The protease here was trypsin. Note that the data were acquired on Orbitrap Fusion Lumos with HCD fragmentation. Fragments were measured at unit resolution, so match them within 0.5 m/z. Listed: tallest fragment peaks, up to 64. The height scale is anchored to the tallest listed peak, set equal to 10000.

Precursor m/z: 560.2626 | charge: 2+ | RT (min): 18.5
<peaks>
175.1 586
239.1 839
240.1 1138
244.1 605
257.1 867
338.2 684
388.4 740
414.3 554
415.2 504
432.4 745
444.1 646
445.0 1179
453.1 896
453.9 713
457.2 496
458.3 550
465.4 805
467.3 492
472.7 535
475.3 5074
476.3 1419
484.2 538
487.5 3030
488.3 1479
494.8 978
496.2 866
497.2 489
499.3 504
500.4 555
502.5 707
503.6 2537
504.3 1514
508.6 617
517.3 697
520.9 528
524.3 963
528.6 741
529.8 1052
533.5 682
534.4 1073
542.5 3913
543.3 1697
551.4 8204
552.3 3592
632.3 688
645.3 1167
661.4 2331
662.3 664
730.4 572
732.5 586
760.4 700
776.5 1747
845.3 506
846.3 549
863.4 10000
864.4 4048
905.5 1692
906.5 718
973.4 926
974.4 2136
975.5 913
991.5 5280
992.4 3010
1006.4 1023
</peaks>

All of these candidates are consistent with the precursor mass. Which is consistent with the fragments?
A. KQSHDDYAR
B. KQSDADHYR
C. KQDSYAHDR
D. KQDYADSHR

Answer: B, KQSDADHYR. Tally of matched b and y ions: 9 for A, 13 for B, 8 for C and 6 for D.

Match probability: 0.99
Peak identities:
- 175.1: y1
- 239.1: b2-H2O
- 240.1: b2-NH3
- 257.1: b2
- 338.2: y2
- 432.4: y7(2+)
- 458.3: y3-NH3
- 475.3: y3
- 476.3: y3 M+1
- 496.2: y8(2+)
- 551.4: precursor-H2O(2+)
- 645.3: b6
- 661.4: y5
- 662.3: y5 M+1
- 776.5: y6
- 846.3: y7-NH3
- 863.4: y7
- 864.4: y7 M+1
- 973.4: y8-H2O
- 974.4: y8-NH3
- 975.5: y8-NH3 M+1
- 991.5: y8
- 992.4: y8 M+1